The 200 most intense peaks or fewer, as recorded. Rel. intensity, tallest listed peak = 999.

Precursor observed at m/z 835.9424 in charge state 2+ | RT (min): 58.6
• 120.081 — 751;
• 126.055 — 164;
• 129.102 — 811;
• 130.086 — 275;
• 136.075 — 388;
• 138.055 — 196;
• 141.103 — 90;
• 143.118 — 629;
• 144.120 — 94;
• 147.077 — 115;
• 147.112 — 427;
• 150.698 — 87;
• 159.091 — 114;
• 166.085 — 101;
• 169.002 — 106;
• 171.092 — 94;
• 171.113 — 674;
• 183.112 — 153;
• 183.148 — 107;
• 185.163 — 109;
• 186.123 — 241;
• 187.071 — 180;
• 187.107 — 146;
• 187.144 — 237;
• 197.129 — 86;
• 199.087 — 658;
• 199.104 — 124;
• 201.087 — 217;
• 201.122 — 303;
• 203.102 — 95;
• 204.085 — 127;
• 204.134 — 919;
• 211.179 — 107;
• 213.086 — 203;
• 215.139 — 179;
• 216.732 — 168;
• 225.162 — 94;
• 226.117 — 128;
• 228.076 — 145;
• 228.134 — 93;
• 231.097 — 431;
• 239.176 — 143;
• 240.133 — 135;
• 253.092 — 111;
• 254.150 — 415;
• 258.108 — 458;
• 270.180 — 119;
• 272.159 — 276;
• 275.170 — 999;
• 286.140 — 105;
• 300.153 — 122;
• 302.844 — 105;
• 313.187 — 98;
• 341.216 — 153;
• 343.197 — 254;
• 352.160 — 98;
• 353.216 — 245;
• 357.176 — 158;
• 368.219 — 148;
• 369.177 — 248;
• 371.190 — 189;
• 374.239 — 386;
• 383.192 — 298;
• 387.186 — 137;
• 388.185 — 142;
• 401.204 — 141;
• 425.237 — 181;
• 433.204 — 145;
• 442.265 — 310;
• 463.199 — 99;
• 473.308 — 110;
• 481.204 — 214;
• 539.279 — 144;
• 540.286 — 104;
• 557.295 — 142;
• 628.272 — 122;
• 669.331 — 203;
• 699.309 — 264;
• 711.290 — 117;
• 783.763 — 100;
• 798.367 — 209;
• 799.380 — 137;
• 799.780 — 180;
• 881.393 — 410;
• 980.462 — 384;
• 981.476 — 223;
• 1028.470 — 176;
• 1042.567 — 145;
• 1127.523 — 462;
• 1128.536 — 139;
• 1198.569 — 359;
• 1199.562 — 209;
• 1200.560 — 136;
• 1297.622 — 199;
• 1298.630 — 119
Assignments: 120.081 immonium F, 129.102 y1-18, 130.086 y1-17, 143.118 a2, 144.120 a2 M+1, 147.112 y1, 171.113 b2, 186.123 y2-18, 187.107 y2-17, 187.144 int(IT-28), 197.129 int(IT-18), 203.102 int(TE-28), 204.134 y2, 213.086 int(TE-18), 215.139 int(IT), 228.134 int(VAG), 231.097 int(TE), 253.092 int(HD), 254.150 b3-18, 270.180 int(AVV), 272.159 b3, 275.170 y3, 341.216 int(AVVA), 352.160 int(HDV), 374.239 y4, 383.192 b4-18, 401.204 b4, 433.204 int(DVFA), 473.308 y5, 481.204 int(VEHD), 881.393 b8, 980.462 b9, 1042.567 y10, 1127.523 b10, 1128.536 b10 M+1, 1198.569 b11, 1199.562 b11 M+1, 1200.560 b11 M+2, 1297.622 b12, 1298.630 b12 M+1
Sequences that fit:
  GITEVEHDVFAVVAGK (prob. 99%)
Elemental formula: C75H119N19O24; Monoisotopic mass: 1669.8675 Da; Precursor error: +1.6 ppm; Bond coverage: 12 of 15; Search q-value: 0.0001; Peptide ends: one end was not made by the enzyme; Order not fixed by the main ion series: G1-I2, V5-E6, H7-D8

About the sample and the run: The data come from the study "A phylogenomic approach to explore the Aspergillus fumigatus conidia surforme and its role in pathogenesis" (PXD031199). Sample details: material: conidial surface peptides (trypsin shaving); medium: potato dextrose agar. The protease here was trypsin. MS instrument: Q Exactive HF.